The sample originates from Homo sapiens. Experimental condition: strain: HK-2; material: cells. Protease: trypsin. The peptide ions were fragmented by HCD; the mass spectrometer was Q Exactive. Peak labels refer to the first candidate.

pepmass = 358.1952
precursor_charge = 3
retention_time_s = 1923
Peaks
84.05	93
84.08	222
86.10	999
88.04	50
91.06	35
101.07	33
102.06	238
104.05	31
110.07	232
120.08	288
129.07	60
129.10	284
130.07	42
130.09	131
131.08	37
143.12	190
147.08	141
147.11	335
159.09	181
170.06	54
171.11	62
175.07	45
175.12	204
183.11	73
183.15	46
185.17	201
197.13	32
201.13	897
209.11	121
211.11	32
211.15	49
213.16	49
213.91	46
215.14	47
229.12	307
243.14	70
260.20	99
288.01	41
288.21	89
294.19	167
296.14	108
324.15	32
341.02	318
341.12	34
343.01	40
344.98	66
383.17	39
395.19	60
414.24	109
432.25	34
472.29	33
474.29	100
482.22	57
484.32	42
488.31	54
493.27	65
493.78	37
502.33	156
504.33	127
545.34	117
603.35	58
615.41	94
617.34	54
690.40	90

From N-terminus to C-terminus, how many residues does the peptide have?
The peptide has 9 residues.

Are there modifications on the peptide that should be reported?
No modifications to list.

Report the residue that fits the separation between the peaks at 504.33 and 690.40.
Spacing 186.07 -> tryptophan (W), residue mass 186.08.

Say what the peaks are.
imm. L/I	86.10
y1	147.11
imm. F	120.08
y1-18	129.10
imm. H	110.07
imm. K-17	84.08
imm. W	159.09
y2	294.19
a2	147.08
y1-17	130.09
y4	504.33
y6^2	414.24
int SAH	296.14
y5	690.40
y8^2	493.27
int AHW	395.19
int SAHW	482.22
b2	175.07
b4	383.17

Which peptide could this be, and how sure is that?
SSAHWPIFK (99%)